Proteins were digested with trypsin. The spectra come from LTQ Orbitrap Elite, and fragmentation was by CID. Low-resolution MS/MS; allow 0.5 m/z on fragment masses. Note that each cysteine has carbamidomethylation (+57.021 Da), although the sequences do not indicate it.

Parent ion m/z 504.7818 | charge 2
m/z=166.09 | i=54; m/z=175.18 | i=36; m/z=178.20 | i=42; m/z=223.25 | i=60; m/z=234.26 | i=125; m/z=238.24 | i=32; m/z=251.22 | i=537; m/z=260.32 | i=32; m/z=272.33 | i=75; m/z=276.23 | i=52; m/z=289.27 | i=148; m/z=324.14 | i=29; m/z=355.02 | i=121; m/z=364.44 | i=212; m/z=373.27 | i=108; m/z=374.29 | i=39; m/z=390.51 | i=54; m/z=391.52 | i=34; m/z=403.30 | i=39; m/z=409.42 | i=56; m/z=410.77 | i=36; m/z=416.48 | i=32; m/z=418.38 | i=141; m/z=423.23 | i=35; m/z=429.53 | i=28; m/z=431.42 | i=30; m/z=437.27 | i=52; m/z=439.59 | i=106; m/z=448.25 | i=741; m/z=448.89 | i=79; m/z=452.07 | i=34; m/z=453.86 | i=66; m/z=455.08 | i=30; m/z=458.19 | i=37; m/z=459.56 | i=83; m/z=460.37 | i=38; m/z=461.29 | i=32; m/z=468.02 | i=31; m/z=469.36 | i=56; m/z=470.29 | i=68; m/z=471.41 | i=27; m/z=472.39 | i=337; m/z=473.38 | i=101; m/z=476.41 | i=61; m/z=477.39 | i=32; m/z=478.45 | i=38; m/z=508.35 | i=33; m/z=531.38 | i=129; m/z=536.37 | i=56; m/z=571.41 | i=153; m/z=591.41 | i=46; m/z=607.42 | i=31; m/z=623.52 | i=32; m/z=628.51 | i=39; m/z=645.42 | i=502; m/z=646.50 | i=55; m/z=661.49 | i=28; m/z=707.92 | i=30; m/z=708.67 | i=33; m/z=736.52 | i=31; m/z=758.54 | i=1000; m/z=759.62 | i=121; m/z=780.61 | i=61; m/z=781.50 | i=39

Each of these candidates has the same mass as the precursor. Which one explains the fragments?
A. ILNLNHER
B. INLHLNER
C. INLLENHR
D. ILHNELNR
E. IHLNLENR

Candidate E, IHLNLENR.

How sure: 0.99
Peaks accounted for:
- 175.18: y1+
- 289.27: y2+
- 418.38: y3+
- 531.38: y4+
- 645.42: y5+
- 758.54: y6+
- 448.25: y7++
- 251.22: b2+
- 364.44: b3+
- 478.45: b4+
- 591.41: b5+
- 234.26: b2-NH3+
- 223.25: a2+
- 646.50: y5+ isotope
- 759.62: y6+ isotope